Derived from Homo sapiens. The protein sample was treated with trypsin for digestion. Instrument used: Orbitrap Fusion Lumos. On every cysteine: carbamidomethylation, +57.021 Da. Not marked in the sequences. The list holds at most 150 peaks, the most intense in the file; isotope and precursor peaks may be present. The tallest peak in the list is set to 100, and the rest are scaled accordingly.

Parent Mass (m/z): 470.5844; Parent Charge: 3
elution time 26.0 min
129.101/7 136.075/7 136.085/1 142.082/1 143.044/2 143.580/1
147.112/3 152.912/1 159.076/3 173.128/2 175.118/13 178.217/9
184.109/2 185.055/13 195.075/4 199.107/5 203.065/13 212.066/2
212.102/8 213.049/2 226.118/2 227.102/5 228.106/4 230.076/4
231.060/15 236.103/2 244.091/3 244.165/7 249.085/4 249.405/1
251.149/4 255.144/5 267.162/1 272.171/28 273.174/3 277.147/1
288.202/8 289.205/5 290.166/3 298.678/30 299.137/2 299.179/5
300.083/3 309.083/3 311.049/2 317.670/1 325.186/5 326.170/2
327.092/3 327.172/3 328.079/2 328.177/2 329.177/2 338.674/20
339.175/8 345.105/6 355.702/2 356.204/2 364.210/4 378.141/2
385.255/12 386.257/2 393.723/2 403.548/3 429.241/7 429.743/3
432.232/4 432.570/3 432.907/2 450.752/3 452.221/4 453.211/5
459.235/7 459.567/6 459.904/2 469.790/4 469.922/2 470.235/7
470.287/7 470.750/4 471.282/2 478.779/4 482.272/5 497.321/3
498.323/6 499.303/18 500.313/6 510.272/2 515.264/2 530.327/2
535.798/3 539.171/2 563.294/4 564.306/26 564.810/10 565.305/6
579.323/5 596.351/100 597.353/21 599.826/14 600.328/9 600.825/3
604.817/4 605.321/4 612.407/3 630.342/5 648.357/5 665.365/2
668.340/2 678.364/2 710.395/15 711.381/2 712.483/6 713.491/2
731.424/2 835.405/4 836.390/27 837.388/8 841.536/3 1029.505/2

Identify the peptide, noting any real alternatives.
- NPAGNVARPMVQR 0.98

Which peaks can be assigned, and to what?
m/z 175.12: y(1)+
m/z 630.34: y(5)+
m/z 393.72: y(6)++
m/z 429.24: y(7)++
m/z 478.78: y(8)++
m/z 535.80: y(9)++
m/z 564.31: y(10)++
m/z 599.83: y(11)++
m/z 648.36: y(12)++
m/z 432.57: y(12)+++
m/z 212.10: b(2)+
m/z 143.58: y(2)-NH3++
m/z 195.08: b(2)-NH3+
m/z 184.11: a(2)+
m/z 255.14: a(3)+
m/z 429.74: y(7)++ isotope
m/z 432.91: y(12)+++ isotope
m/z 564.81: y(10)++ isotope
m/z 600.33: y(11)++ isotope
m/z 600.83: y(11)++ 2nd isotope
Probable second peptide in the scan: DDNPNLPR, 2+, precursor 470.73. Ions: b(2)+ 231.06, y(2)+ 272.17, b(3)+ 345.11, y(3)+ 385.26, y(5)+ 596.35, y(6)+ 710.40